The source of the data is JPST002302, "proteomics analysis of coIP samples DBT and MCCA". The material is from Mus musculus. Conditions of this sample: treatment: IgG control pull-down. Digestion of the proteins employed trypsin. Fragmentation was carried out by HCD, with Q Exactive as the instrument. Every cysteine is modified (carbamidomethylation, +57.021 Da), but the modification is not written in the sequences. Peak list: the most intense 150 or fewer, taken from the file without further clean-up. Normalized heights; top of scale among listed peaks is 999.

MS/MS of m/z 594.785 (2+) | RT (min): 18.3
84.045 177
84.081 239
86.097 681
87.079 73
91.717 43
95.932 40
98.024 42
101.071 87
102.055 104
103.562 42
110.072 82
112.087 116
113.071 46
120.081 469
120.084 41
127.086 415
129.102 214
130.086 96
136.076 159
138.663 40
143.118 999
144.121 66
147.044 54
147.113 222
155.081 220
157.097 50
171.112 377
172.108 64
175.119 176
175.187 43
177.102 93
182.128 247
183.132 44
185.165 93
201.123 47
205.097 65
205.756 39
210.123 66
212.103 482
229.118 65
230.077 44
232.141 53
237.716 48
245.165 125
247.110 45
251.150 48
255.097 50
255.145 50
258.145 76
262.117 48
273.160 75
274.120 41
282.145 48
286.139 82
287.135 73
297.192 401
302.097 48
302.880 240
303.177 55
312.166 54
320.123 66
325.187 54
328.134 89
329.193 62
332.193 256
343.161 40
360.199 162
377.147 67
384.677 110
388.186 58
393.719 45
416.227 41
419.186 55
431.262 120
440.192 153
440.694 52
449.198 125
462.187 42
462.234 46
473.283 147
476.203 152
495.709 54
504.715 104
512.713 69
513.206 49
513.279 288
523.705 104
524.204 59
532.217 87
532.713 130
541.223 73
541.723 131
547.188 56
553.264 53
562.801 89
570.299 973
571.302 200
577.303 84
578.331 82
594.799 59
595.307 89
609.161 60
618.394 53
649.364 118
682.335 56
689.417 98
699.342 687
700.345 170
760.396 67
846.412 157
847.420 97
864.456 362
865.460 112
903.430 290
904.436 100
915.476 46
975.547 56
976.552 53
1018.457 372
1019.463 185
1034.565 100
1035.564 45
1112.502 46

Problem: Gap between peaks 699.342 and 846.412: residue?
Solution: Observed difference: 147.070. Matching residue: phenylalanine (F). Residue mass: 147.068.

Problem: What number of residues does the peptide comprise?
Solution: 12 amino acid residues.

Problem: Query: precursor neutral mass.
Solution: 1187.555 Da, which is the difference m/z − 1.00728 multiplied by 2.

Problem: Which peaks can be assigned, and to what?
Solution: 86.097 imm(L/I) | 112.087 imm(R-NH3) | 120.081 imm(F) | 143.118 a2 | 144.121 a2 iso1 | 171.112 b2 | 175.119 y1 | 255.145 y2-NH3 | 258.145 a3 | 286.139 b3 | 312.166 y3-NH3 | 320.123 int DGF | 329.193 y3 | 343.161 b4 | 416.227 y4 | 513.279 y5 | 570.299 y6 | 571.302 y6 iso1 | 699.342 y7 | 700.345 y7 iso1 | 846.412 y8 | 847.420 y8 iso1 | 903.430 y9 | 904.436 y9 iso1 | 1018.457 y10 | 1019.463 y10 iso1

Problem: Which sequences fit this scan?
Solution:
1) GLDGFQ[Deamidated]GPSGPR, probability 99%

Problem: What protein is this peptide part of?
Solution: Collagen alpha-2(IV) chain (Col4a2, P08122), residues 321 to 332.